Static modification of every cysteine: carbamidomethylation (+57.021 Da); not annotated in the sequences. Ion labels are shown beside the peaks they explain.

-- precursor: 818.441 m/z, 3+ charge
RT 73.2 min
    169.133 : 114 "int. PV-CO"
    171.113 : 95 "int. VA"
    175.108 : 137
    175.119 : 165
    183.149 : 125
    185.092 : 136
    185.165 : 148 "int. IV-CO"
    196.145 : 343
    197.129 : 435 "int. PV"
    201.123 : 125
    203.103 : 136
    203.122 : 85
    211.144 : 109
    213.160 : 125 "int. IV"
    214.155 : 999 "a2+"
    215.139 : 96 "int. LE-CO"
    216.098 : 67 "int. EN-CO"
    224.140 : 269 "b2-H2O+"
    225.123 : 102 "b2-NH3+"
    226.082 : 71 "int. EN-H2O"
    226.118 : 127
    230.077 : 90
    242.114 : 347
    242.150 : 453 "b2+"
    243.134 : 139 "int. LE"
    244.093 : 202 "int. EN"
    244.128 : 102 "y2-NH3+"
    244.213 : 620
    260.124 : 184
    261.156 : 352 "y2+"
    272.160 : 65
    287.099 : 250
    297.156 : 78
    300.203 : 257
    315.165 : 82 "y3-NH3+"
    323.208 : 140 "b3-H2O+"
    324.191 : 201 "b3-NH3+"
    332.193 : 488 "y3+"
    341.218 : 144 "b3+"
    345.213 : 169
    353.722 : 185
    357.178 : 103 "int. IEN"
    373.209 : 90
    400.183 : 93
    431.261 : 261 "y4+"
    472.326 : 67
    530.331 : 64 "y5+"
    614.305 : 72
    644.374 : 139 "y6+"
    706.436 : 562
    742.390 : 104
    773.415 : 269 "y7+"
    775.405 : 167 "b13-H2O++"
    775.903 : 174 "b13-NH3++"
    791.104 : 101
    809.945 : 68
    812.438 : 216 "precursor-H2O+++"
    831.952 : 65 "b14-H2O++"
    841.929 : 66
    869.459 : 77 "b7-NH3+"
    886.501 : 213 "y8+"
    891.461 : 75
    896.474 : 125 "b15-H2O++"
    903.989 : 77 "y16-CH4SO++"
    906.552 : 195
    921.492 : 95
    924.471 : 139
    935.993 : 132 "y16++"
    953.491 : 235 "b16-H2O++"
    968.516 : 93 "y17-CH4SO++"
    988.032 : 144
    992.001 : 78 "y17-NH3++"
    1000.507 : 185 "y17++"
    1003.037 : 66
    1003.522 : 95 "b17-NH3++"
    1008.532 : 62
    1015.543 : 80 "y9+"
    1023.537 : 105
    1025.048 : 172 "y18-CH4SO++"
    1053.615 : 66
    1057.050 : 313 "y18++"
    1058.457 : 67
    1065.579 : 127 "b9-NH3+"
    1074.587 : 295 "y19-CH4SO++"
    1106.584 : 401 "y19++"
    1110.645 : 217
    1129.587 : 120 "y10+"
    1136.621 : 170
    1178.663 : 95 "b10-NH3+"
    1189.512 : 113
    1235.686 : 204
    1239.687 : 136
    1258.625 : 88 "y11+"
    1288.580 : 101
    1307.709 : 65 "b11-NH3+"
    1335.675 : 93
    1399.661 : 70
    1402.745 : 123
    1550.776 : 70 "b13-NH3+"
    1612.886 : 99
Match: QIVLEM[Oxidation]RPVIENEIENVVANK - 0.99
Modified residues: oxidation on M6; Formula: C106H181N29O35S; Matched intensity: 56%; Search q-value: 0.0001; Source protein: TLDc domain-containing protein (EHI_155720, C4LWC1); Position in protein: 171-191; Observed mass: 2452.301 Da; Order not shown by the fragments: Q1-I2, M6-I10, N20-K21

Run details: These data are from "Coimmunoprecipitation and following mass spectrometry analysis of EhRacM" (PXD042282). Organism: Entamoeba histolytica HM-1:IMSS. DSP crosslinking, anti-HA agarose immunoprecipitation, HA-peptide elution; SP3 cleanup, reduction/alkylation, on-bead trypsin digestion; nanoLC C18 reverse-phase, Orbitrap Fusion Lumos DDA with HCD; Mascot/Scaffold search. Experimental condition: strain: HM-1:IMSS; material: trophozoites; genotype: empty vector (pEhEx-HA mock); treatment: DSP crosslinking; medium: BIS medium; extract: anti-HA co-immunoprecipitation eluate. Enzyme used for proteolysis: trypsin. Instrument of acquisition: Orbitrap Fusion Lumos.